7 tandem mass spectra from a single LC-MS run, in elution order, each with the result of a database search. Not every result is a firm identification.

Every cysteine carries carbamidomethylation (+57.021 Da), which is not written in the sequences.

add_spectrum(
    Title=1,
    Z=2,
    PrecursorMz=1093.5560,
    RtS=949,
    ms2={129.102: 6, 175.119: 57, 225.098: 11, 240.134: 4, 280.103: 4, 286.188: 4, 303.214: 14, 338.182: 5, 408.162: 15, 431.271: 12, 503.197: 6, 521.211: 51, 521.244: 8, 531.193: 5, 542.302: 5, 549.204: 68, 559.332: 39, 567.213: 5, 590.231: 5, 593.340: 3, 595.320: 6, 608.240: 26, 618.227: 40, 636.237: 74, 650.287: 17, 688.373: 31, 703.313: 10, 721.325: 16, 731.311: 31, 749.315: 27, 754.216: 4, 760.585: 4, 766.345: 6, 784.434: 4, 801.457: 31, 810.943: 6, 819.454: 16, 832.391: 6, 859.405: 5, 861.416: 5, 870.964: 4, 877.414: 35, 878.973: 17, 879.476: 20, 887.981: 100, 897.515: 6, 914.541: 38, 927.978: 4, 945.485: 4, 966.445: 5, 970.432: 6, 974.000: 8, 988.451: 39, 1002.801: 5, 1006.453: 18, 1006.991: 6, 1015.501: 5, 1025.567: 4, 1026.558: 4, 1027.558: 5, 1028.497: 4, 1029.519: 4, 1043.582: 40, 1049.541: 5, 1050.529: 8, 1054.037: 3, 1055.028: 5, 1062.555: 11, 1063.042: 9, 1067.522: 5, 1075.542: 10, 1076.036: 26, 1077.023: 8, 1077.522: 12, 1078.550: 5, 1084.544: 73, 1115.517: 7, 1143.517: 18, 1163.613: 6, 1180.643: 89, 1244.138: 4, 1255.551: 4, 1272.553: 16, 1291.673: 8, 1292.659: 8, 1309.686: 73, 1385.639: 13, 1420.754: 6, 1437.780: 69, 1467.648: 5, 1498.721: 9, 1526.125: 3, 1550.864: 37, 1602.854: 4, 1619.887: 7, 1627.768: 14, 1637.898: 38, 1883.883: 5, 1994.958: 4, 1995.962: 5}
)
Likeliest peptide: [Gln->pyro-Glu]-QQGDHSLKEHELLEQQKR, 0.99
Peak annotations: 175.119: y1 | 303.214: y2 | 431.271: y3 | 559.332: y4 | 688.373: y5 | 801.457: y6 | 914.541: y7 | 1043.582: y8 | 1180.643: y9 | 1309.686: y10 | 1437.780: y11 | 1550.864: y12 | 1637.898: y13 | 819.454: y13^2+ | 887.981: y14^2+ | 945.485: y15^2+ | 974.000: y16^2+ | 549.204: b5 | 636.237: b6 | 749.315: b7 | 877.414: b8 | 1006.453: b9 | 1143.517: b10 | 1272.553: b11 | 1385.639: b12 | 1498.721: b13 | 1627.768: b14 | 1883.883: b16 | 286.188: y2-NH3 | 542.302: y4-NH3 | 784.434: y6-NH3 | 897.515: y7-NH3 | 1025.567: y8-H2O | 1026.558: y8-NH3 | 1163.613: y9-NH3 | 1291.673: y10-H2O | 1292.659: y10-NH3 | 1420.754: y11-NH3 | 1619.887: y13-H2O | 810.943: y13-NH3^2+ | 878.973: y14-H2O^2+ | 1029.519: y17-NH3^2+ | 531.193: b5-H2O | 618.227: b6-H2O | 731.311: b7-H2O | 859.405: b8-H2O | 988.451: b9-H2O | 1994.958: b17-NH3 | 521.211: a5 | 608.240: a6 | 721.325: a7 | 1115.517: a10 | 1084.544: precursor-H2O^2+ | 225.098: int HS | 338.182: int HSL | 879.476: y14-H2O^2+ isotope | 1027.558: y8-NH3 isotope | 1995.962: b17-NH3 isotope

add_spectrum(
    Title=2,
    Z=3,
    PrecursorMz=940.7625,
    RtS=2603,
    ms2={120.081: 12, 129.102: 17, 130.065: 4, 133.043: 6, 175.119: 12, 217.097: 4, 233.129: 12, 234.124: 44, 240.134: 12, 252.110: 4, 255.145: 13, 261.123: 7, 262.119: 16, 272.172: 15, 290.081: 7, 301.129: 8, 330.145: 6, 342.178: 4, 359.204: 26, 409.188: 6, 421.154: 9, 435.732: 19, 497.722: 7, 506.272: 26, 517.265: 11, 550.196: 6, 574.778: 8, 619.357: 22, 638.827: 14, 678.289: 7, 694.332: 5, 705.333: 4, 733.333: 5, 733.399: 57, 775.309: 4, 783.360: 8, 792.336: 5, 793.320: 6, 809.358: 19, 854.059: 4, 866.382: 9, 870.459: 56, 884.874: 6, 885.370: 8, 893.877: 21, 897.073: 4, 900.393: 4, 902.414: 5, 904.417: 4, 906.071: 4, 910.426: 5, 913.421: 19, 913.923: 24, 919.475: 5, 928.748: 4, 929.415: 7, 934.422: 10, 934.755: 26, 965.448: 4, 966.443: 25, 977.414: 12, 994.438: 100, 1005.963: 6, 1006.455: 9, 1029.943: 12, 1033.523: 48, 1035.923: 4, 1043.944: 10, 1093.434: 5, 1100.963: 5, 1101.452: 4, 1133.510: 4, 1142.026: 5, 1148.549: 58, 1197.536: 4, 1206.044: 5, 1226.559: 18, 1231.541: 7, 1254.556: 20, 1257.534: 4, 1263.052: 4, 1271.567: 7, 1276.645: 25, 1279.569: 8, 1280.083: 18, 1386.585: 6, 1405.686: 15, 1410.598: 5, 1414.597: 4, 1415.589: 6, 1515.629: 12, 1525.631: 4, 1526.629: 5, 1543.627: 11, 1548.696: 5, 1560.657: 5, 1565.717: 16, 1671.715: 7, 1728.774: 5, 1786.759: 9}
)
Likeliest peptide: NFFERDGQPYCEKDYHNLFSPR selected as M+1, 0.90
Peak annotations: 175.119: y1 | 272.172: y2 | 359.204: y3 | 506.272: y4 | 619.357: y5 | 733.399: y6 | 870.459: y7 | 435.732: y7^2+ | 1033.523: y8 | 517.265: y8^2+ | 1148.549: y9 | 574.778: y9^2+ | 1276.645: y10 | 638.827: y10^2+ | 1405.686: y11 | 1565.717: y12 | 783.360: y12^2+ | 1728.774: y13 | 913.421: y14^2+ | 1005.963: y16^2+ | 1206.044: y19^2+ | 1279.569: y20^2+ | 902.414: y21^3+ | 262.119: b2 | 409.188: b3 | 694.332: b5 | 809.358: b6 | 866.382: b7 | 994.438: b8 | 497.722: b8^2+ | 1254.556: b10 | 1414.597: b11 | 1543.627: b12 | 1671.715: b13 | 1786.759: b14 | 893.877: b14^2+ | 1043.944: b16^2+ | 1100.963: b17^2+ | 255.145: y2-NH3 | 342.178: y3-NH3 | 1548.696: y12-NH3 | 904.417: y14-H2O^2+ | 1197.536: y19-NH3^2+ | 792.336: b6-NH3 | 977.414: b8-NH3 | 1525.631: b12-H2O | 884.874: b14-H2O^2+ | 885.370: b14-NH3^2+ | 234.124: a2 | 966.443: a8 | 1226.559: a10 | 1386.585: a11 | 1515.629: a12 | 934.422: precursor-H2O^3+ | 934.755: precursor-NH3^3+ | 233.129: int PY-CO | 252.110: int HN | 261.123: int PY | 290.081: int CE | 301.129: int YH | 421.154: int PYC | 550.196: int PYCE | 678.289: int PYCEK | 793.320: int PYCEKD | 120.081: immonium F | 133.043: immonium C(cam) | 913.923: y14^2+ isotope | 1415.589: b11 isotope | 1526.629: b12-H2O isotope

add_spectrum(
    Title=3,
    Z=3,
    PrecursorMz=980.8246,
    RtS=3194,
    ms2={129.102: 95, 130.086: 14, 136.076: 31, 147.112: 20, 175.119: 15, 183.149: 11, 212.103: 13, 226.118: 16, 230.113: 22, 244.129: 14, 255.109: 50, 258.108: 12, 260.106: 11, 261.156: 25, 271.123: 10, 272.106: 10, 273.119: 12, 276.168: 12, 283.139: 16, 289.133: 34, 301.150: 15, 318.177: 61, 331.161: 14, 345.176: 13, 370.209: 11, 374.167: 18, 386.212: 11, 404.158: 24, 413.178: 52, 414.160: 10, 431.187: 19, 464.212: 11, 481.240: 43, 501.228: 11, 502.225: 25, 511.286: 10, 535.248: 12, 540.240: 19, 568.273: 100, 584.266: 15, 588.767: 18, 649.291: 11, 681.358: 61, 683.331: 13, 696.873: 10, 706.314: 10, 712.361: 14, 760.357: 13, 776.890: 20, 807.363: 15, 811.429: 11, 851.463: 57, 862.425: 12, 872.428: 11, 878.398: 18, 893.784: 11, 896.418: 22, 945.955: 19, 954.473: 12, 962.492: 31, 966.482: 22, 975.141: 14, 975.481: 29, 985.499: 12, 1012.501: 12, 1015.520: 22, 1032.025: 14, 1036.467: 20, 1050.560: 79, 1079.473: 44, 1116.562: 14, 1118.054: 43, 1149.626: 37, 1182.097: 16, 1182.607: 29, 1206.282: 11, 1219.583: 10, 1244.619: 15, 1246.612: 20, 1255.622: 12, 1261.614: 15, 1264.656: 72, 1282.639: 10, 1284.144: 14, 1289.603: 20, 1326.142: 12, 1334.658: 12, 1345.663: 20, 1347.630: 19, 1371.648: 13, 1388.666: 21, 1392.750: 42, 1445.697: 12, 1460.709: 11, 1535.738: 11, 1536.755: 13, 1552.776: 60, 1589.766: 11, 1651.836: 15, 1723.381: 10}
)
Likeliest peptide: [Carbamyl]-TQTGFKGDSGGPLVCKDVAQGILSYGNK, 0.99
Peak annotations: 147.112: y1 | 261.156: y2 | 318.177: y3 | 481.240: y4 | 568.273: y5 | 681.358: y6 | 851.463: y8 | 1050.560: y10 | 1149.626: y11 | 1264.656: y12 | 1392.750: y13 | 696.873: y13^2+ | 1552.776: y14 | 776.890: y14^2+ | 1651.836: y15 | 1032.025: y20^2+ | 1118.054: y22^2+ | 1182.097: y23^2+ | 1255.622: y24^2+ | 1284.144: y25^2+ | 1334.658: y26^2+ | 273.119: b2 | 374.167: b3 | 431.187: b4 | 878.398: b8 | 1079.473: b11 | 540.240: b11^2+ | 588.767: b12^2+ | 1289.603: b13 | 1388.666: b14 | 896.418: b17^2+ | 945.955: b18^2+ | 129.102: y1-H2O | 130.086: y1-NH3 | 244.129: y2-NH3 | 301.150: y3-NH3 | 464.212: y4-NH3 | 962.492: y9-NH3 | 1535.738: y14-NH3 | 1326.142: y26-NH3^2+ | 255.109: b2-H2O | 413.178: b4-H2O | 414.160: b4-NH3 | 1371.648: b14-NH3 | 1261.614: a13 | 975.141: precursor-NH3^3+ | 212.103: int GGP | 230.113: int QT | 260.106: int VC | 276.168: int FK | 289.133: int CK | 370.209: int AQGI | 404.158: int CKD | 136.076: immonium Y | 975.481: precursor-NH3^3+ isotope | 1182.607: y23^2+ isotope

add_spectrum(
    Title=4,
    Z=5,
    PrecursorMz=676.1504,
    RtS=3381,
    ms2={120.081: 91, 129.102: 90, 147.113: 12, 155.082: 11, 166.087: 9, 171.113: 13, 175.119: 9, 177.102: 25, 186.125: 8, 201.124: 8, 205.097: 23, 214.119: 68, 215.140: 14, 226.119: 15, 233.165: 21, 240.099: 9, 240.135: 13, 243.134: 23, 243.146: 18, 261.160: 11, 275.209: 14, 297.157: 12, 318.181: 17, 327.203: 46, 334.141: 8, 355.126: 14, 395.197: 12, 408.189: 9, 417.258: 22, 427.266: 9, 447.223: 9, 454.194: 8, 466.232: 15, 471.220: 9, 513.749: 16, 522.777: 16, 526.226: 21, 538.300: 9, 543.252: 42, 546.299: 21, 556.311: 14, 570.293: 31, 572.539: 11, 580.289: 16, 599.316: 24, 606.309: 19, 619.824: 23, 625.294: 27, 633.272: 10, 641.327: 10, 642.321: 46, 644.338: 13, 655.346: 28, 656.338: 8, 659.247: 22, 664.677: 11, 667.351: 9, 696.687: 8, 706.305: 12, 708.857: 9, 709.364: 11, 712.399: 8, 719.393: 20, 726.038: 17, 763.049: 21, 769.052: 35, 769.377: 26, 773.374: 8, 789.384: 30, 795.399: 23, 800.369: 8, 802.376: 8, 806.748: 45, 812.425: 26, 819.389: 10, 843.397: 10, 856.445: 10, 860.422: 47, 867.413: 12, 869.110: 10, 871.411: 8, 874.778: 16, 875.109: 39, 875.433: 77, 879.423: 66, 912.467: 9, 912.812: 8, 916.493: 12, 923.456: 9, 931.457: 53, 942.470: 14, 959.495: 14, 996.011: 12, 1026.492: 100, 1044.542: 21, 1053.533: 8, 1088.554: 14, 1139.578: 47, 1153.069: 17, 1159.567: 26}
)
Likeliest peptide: [Carbamyl]-KQQDVLGFLEANKIGFEEKDIAANEENRK, 0.99
Peak annotations: 147.113: y1 | 417.258: y3 | 546.299: y4 | 789.384: y6 | 395.197: y6^2+ | 860.422: y7 | 931.457: y8 | 466.232: y8^2+ | 1044.542: y9 | 522.777: y9^2+ | 1159.567: y10 | 580.289: y10^2+ | 644.338: y11^2+ | 708.857: y12^2+ | 773.374: y13^2+ | 875.433: y15^2+ | 996.011: y17^2+ | 1088.554: y19^2+ | 726.038: y19^3+ | 1153.069: y20^2+ | 769.052: y20^3+ | 806.748: y21^3+ | 874.778: y23^3+ | 912.467: y24^3+ | 543.252: b4 | 642.321: b5 | 812.425: b7 | 959.495: b8 | 916.493: b16^2+ | 129.102: y1-H2O | 843.397: y7-NH3 | 923.456: y16-NH3^2+ | 526.226: b4-NH3 | 625.294: b5-NH3 | 795.399: b7-NH3 | 942.470: b8-NH3 | 171.113: int LG | 177.102: int GF-CO | 205.097: int GF | 215.140: int LE-CO | 233.165: int FL-CO | 243.134: int LE | 243.146: int NK | 261.160: int FL | 318.181: int LGF | 334.141: int GFE | 427.266: int ANKI | 447.223: int GFLE | 471.220: int QQDV | 120.081: immonium F | 709.364: y12^2+ isotope | 875.109: y23^3+ isotope

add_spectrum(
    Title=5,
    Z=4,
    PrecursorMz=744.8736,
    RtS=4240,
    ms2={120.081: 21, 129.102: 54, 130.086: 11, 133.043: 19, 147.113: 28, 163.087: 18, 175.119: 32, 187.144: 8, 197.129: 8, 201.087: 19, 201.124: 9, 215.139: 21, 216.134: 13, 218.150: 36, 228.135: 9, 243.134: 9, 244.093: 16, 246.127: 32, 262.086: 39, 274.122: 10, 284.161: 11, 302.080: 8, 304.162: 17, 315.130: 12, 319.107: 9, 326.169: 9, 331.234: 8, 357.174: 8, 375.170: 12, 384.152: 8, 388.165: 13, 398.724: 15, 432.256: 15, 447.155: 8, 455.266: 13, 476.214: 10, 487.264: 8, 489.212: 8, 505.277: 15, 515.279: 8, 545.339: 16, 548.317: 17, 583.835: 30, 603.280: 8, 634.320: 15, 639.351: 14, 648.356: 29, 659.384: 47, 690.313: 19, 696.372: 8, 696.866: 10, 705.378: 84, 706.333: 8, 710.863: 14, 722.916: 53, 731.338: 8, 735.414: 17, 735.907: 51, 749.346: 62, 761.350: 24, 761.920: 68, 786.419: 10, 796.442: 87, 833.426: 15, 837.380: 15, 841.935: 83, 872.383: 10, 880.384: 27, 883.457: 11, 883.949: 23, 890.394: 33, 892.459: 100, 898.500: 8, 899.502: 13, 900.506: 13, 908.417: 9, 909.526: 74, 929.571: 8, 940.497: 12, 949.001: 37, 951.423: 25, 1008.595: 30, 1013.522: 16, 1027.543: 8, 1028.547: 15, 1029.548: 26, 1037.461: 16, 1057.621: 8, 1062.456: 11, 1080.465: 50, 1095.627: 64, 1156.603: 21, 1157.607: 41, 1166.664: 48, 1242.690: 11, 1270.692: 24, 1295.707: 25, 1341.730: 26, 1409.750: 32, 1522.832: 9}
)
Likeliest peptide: [Carbamyl]-FSKVEDMAELTCLNEASVLHNLKER, 0.99
Peak annotations: 175.119: y1 | 304.162: y2 | 432.256: y3 | 545.339: y4 | 659.384: y5 | 796.442: y6 | 398.724: y6^2+ | 909.526: y7 | 455.266: y7^2+ | 1008.595: y8 | 1095.627: y9 | 548.317: y9^2+ | 1166.664: y10 | 583.835: y10^2+ | 1295.707: y11 | 648.356: y11^2+ | 1409.750: y12 | 705.378: y12^2+ | 1522.832: y13 | 761.920: y13^2+ | 841.935: y14^2+ | 892.459: y15^2+ | 949.001: y16^2+ | 1013.522: y17^2+ | 505.277: b4 | 634.320: b5 | 749.346: b6 | 880.384: b7 | 951.423: b8 | 476.214: b8^2+ | 1080.465: b9 | 639.351: y11-H2O^2+ | 696.372: y12-H2O^2+ | 696.866: y12-NH3^2+ | 833.426: y14-NH3^2+ | 883.457: y15-H2O^2+ | 883.949: y15-NH3^2+ | 940.497: y16-NH3^2+ | 487.264: b4-H2O | 731.338: b6-H2O | 1062.456: b9-H2O | 163.087: a1 | 187.144: int LT-CO | 197.129: int LT-H2O | 201.087: int AE | 215.139: int LT | 216.134: int SK | 228.135: int LN | 243.134: int EL | 244.093: int NE | 246.127: int CL-CO | 262.086: int TC | 274.122: int CL | 315.130: int NEA | 357.174: int LNE | 375.170: int LTC | 388.165: int CLN | 447.155: int EDMA | 489.212: int TCLN | 120.081: immonium F | 133.043: immonium C(cam)

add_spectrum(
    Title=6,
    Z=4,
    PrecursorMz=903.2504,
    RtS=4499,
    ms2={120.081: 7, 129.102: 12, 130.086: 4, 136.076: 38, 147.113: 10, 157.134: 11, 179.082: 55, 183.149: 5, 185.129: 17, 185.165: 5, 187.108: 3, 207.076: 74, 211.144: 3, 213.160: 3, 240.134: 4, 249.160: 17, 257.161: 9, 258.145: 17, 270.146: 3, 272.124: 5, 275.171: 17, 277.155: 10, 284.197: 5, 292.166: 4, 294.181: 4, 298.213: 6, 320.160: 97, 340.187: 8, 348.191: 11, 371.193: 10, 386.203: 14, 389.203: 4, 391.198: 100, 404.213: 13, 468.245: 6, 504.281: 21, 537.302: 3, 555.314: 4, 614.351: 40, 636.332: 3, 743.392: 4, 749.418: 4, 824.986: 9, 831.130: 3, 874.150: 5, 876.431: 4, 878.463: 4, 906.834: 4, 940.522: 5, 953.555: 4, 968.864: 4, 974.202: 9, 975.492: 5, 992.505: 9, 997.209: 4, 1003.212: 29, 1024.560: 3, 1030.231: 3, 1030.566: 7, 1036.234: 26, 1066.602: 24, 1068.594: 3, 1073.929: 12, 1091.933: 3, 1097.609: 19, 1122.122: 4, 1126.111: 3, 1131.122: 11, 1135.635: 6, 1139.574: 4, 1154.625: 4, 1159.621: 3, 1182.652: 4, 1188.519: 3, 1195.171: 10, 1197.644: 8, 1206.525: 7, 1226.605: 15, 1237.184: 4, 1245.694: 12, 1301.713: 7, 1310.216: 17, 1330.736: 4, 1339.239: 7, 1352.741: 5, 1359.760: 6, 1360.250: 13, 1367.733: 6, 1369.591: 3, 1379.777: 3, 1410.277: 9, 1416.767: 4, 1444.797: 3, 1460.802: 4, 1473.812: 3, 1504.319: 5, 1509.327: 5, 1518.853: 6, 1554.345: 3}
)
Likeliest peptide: [Carbamyl]-YIAIVSTTVETKEPEKEIRPALELLEPIEQK, 0.99
Peak annotations: 147.113: y1 | 275.171: y2 | 404.213: y3 | 614.351: y5 | 743.392: y6 | 1379.777: y12 | 824.986: y14^2+ | 953.555: y16^2+ | 1066.602: y18^2+ | 1131.122: y19^2+ | 1195.171: y20^2+ | 1245.694: y21^2+ | 1310.216: y22^2+ | 1359.760: y23^2+ | 906.834: y23^3+ | 1410.277: y24^2+ | 940.522: y24^3+ | 1460.802: y25^2+ | 974.202: y25^3+ | 1504.319: y26^2+ | 1003.212: y26^3+ | 1036.234: y27^3+ | 1073.929: y28^3+ | 1097.609: y29^3+ | 207.076: b1 | 320.160: b2 | 391.198: b3 | 504.281: b4 | 129.102: y1-H2O | 130.086: y1-NH3 | 257.161: y2-H2O | 258.145: y2-NH3 | 386.203: y3-H2O | 1518.853: y13-NH3 | 1122.122: y19-H2O^2+ | 1237.184: y21-NH3^2+ | 1301.713: y22-NH3^2+ | 179.082: a1 | 292.166: a2 | 157.134: int IA-CO | 183.149: int PI-CO | 185.129: int IA | 185.165: int IV-CO | 187.108: int VS | 211.144: int PI | 213.160: int IV | 284.197: int AIV | 298.213: int IAI | 340.187: int LEP | 371.193: int IEQ | 389.203: int VSTT | 468.245: int PIEQ | 136.076: immonium Y | 1360.250: y23^2+ isotope

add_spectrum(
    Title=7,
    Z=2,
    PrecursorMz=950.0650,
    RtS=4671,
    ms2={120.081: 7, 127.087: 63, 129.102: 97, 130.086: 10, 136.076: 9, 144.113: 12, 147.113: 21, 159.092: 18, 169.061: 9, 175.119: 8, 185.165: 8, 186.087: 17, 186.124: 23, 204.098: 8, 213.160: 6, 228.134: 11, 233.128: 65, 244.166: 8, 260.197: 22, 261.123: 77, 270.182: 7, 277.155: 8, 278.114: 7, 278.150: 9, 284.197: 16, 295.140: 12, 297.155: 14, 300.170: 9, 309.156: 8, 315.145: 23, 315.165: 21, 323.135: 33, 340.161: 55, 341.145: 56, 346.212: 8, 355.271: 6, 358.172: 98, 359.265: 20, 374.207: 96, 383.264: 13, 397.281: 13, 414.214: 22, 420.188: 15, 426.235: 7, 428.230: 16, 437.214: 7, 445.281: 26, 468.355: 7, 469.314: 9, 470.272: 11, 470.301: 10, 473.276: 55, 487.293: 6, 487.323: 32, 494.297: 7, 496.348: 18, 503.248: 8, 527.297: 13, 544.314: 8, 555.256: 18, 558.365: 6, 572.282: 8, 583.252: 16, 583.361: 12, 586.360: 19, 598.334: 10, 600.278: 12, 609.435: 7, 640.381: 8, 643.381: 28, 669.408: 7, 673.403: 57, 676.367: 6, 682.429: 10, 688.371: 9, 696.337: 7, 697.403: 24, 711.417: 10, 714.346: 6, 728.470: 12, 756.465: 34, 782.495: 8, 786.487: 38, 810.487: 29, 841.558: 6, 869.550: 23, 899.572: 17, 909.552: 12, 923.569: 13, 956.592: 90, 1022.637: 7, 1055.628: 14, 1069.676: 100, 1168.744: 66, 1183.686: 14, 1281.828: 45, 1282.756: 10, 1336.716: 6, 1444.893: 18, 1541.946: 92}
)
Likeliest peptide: [Carbamyl]-EGKPYLVLGLLWQVIK, 0.80 / EGK[Carbamyl]PYLVLGLLWQVIK, 0.20
The peaks do not settle the modification site.
Peak annotations for the first candidate: 147.113: y1 | 260.197: y2 | 359.265: y3 | 487.323: y4 | 673.403: y5 | 786.487: y6 | 899.572: y7 | 956.592: y8 | 1069.676: y9 | 1168.744: y10 | 1281.828: y11 | 1444.893: y12 | 1541.946: y13 | 358.172: b3 | 129.102: y1-H2O | 130.086: y1-NH3 | 469.314: y4-H2O | 470.301: y4-NH3 | 340.161: b3-H2O | 341.145: b3-NH3 | 437.214: b4-H2O | 600.278: b5-H2O | 714.346: b6-NH3 | 185.165: int LV-CO | 186.124: int GK | 213.160: int LV | 228.134: int QV | 233.128: int PY-CO | 261.123: int PY | 270.182: int VLG | 277.155: int YL | 284.197: int LGL | 300.170: int LW | 315.145: int WQ | 374.207: int PYL | 383.264: int LVLG | 397.281: int LGLL | 414.214: int WQV | 428.230: int LWQ | 470.272: int GLLW | 473.276: int PYLV | 527.297: int LWQV | 586.360: int PYLVL | 643.381: int PYLVLG | 136.076: immonium Y | 159.092: immonium W

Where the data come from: The sample comes from Homo sapiens. Experimental condition: clinical group: histologically normal; time: adult; material: natural killer cells; extract: basic reversed-phase peptide fractionation; method: basic reversed-phase fractionation, LTQ Orbitrap Elite; fraction: 16. The proteins were cleaved with trypsin. The data were collected using HCD fragmentation.